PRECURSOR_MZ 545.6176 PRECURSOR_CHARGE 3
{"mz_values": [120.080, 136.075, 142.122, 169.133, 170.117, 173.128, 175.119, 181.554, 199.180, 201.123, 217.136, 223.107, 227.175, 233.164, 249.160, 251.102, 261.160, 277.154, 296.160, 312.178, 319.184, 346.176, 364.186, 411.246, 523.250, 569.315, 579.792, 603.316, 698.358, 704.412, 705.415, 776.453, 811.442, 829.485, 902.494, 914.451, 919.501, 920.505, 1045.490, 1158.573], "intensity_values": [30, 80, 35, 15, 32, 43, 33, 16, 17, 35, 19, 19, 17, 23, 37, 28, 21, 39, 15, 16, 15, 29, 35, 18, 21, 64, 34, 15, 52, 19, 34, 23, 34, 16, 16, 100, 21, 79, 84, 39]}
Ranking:
#1 LSYLLMCLESAVHR: 0.99
Modifications: none
Formula: C72H119N19O20S2
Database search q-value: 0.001
Species: Homo sapiens
Annotated peaks: y8 = 914.45; y9 = 1045.49; imm(Y) = 136.08; y5 = 569.32; y6 = 698.36; a2 = 173.13; YL internal = 277.15; y10 = 1158.57; YL-CO internal = 249.16; b3 = 364.19; b2 = 201.12; y10^2+ = 579.79; y7 = 811.44; y1 = 175.12; b3-H2O = 346.18; SY internal = 251.10; y9^2+ = 523.25; SY-CO internal = 223.11; y3 = 411.25; LL internal = 227.18; LL-CO internal = 199.18; y2 = 312.18

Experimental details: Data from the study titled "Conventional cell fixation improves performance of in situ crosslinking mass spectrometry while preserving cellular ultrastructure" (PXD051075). The study's record names Escherichia coli and Homo sapiens. Recorded for this sample: strain: A549; material: cells; treatment: 4% formaldehyde fixation; dose: 1 mM labeling reagent; time: 30 min labeling; medium: Ham's F-12K with 10% FBS. The digesting enzyme was trypsin. These are HCD spectra acquired on Orbitrap Eclipse.